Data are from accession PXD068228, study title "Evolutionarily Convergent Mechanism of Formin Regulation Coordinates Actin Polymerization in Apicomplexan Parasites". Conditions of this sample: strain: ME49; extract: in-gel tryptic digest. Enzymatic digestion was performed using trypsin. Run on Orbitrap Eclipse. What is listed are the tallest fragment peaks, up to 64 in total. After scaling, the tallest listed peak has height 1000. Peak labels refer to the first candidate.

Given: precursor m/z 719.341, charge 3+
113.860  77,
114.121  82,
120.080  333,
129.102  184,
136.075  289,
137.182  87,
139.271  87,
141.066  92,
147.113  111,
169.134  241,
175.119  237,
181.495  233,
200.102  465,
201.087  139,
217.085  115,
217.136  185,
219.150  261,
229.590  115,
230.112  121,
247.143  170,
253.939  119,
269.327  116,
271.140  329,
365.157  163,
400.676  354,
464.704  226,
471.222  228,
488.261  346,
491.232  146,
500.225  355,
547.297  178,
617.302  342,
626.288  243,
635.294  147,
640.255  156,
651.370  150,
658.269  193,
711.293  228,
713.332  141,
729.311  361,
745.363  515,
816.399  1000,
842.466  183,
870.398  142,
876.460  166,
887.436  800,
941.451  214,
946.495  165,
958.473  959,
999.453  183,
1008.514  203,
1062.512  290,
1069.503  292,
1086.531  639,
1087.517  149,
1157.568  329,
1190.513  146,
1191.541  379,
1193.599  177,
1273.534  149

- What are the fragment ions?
  y1+ (175.119) | y4+ (488.261) | y5+ (617.302) | y6+ (745.363) | y7+ (816.399) | y8+ (887.436) | y9+ (958.473) | y10+ (1086.531) | y11+ (1157.568) | b6+ (658.269) | b7+ (729.311) | y9-NH3+ (941.451) | y10-NH3+ (1069.503) | b6-H2O+ (640.255) | b7-H2O+ (711.293) | a2+ (230.112) | parent-H2O+++ (713.332) | internal AQ (200.102) | internal EA (201.087) | internal AAQ (271.140)

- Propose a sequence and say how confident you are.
  QEAEAEAAQAAQAAAQEAQNR
Conf.: 0.90
Other candidates: none close